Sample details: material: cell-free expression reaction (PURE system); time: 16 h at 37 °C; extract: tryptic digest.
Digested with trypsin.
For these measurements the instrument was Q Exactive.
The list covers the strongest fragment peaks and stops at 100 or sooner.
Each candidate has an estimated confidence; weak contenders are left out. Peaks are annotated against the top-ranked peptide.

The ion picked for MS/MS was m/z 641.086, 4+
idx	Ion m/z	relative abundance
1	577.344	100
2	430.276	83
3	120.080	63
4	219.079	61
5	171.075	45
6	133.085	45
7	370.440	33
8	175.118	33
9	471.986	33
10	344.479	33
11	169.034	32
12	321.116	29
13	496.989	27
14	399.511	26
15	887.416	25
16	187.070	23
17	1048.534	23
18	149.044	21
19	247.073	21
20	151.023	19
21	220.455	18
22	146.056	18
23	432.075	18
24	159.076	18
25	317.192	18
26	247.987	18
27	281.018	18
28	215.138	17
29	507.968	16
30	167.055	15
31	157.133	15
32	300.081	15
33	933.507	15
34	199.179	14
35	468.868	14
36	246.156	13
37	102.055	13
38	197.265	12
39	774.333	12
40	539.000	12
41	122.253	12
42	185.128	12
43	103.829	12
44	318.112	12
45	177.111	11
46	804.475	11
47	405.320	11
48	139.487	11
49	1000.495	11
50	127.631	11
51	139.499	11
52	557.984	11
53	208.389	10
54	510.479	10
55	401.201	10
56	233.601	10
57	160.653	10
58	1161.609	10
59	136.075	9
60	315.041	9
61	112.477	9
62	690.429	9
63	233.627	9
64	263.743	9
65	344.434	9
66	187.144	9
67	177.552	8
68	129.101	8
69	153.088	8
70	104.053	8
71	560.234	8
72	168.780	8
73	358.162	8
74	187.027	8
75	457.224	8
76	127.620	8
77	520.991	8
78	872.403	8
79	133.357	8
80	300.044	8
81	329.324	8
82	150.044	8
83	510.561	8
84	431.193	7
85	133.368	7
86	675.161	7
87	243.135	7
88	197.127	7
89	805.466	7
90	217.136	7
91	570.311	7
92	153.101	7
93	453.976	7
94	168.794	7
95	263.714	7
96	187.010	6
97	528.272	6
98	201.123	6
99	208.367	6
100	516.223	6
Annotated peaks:
y1: 175.118
y2: 246.156
y3: 317.192
y4: 430.276
y5: 577.344
y6: 690.429
y7: 804.475
y8: 933.507
y9: 1048.534
y10: 1161.609
b2: 247.073
b3: 318.112
b4: 431.193
b5: 560.234
b7: 774.333
b8: 887.416
b9: 1000.495
a2: 219.079
internal-LED: 358.162
internal-ITGE: 401.201
internal-LEDV: 457.224
imm. E: 102.055
imm. M: 104.053
imm. F: 120.080
Putative peptide: DMALEDVLIITGELDENLFLAAR
Posterior probability: 0.99
Modified residues: none; Formula: C113H185N27O38S; Bond coverage: 17 of 22; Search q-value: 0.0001; Precursor neutral mass: 2560.315 Da; Stretches of unproven order: D1-M2, D6-V7, I10-E13